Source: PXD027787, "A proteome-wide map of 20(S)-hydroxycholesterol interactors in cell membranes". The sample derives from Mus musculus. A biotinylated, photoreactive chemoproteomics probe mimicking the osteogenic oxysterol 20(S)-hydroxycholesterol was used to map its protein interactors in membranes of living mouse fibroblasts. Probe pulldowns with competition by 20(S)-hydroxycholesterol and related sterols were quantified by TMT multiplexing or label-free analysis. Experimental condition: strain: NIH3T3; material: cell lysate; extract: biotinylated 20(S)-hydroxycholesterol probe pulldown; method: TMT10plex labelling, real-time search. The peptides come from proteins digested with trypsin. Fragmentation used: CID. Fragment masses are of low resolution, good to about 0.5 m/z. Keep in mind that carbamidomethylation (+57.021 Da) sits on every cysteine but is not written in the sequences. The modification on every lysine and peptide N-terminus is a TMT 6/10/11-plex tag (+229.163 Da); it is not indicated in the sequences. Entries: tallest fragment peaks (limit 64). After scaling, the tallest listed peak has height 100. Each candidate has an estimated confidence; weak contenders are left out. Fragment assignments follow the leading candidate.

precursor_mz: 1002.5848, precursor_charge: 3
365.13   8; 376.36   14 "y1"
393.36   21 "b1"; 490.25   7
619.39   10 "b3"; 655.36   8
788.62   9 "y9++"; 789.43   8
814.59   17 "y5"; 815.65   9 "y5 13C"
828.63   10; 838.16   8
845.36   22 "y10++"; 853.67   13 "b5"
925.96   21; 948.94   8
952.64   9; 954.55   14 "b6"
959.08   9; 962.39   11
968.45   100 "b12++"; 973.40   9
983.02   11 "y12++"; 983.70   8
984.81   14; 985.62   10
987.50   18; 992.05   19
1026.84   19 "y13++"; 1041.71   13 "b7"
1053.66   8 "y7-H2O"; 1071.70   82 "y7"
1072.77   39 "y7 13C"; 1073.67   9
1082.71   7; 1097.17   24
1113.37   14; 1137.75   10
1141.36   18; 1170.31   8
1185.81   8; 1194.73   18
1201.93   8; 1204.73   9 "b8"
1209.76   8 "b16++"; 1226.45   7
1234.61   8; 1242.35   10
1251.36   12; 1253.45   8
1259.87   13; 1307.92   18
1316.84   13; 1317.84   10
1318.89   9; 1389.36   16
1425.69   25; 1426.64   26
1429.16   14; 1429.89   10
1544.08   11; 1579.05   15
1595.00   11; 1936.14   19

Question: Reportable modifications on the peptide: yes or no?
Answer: None to report.

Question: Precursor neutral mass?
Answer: Computed: 3004.733 Da. Method: (m/z − 1.00728) × 3.

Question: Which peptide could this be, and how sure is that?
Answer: YLLYATSYLLFKPCPEVIK
Confidence: 99%
Other contenders: nothing close

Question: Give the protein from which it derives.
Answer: Lipid droplet-associated hydrolase (Ldah, Q8BVA5), residues 189 to 207.